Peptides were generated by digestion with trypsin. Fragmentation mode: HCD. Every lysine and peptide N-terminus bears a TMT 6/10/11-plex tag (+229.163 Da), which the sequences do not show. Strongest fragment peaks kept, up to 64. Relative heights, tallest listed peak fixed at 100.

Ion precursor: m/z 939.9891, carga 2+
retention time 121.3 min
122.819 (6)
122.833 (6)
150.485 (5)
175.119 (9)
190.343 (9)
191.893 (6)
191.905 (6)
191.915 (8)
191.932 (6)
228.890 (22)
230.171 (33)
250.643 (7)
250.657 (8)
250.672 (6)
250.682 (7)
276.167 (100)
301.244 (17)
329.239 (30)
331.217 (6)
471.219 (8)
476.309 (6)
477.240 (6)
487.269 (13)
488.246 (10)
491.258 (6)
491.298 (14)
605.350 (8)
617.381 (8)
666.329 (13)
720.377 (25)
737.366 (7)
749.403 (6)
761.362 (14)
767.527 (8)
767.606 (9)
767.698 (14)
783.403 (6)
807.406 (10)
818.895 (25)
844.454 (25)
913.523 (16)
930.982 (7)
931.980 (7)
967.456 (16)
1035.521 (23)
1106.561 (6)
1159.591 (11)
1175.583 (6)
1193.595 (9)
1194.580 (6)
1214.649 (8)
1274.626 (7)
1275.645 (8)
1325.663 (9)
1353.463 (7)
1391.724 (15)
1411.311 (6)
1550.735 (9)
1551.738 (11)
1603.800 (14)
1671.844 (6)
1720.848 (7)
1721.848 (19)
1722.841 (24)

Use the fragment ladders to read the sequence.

At charge 2+, a precursor m/z of 939.9891 gives a neutral mass of 1877.964 Da.

Beginning at water plus a proton (19.018), read the y ions from the C-terminus:
y1 175.119: +156.101 = R
y2 276.167: +101.048 = T
y4 488.246: +212.079 = possibly D + P
y? 844.454: +356.208 = a stretch that the mass alone does not identify
y? 1159.591: +315.137 = possibly E + W
y? 1274.626: +115.035 = D
y? 1550.735: +276.109 = possibly E + F
The gap from the last y ion to the whole peptide (MH+) is 328.24, which corresponds to V with the terminal +229.16

Start at 1.007 (a proton) and follow the b series from the N-terminus:
b1 329.239: +328.232 = V with the terminal +229.16
b2 476.309: +147.070 = F
b3 605.350: +129.041 = E
b4 720.377: +115.027 = D
b5 807.406: +87.029 = S
b7 1035.521: +228.115 = possibly D + L/I, or E + V
b8 1106.561: +71.040 = A
b9 1193.595: +87.034 = S
b11 1391.724: +198.129 = maybe V + V
b13 1603.800: +212.076 = possibly D + P
From the final b ion to the whole peptide (MH+ minus water): 257.16 = possibly R + T

Together the steps give VFEDS[gap 228.115]AS[gap 198.129][gap 212.076]TR, with each open stretch written as its mass.

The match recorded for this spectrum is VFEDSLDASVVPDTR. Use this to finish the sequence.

Gap 228.115 -> LD (228.111)
Gap 198.129 -> VV (198.137)
Gap 212.076 -> PD (212.080)
Total: 1877.957 Da calculated, 1877.964 Da from the precursor.

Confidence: secure, 99%
Marked peaks: y1 175.119, y2 276.167, y4 488.246, y8 844.454, y11 1159.591, y12 1274.626, y14 1550.735, b1 329.239, b2 476.309, b3 605.350, b4 720.377, b5 807.406, b7 1035.521, b8 1106.561, b9 1193.595, b11 1391.724, b13 1603.800, y4-NH3 471.219, b9-H2O 1175.583, a1 301.244, precursor-H2O++ 930.982, tag ion 230.171, y14 iso1 1551.738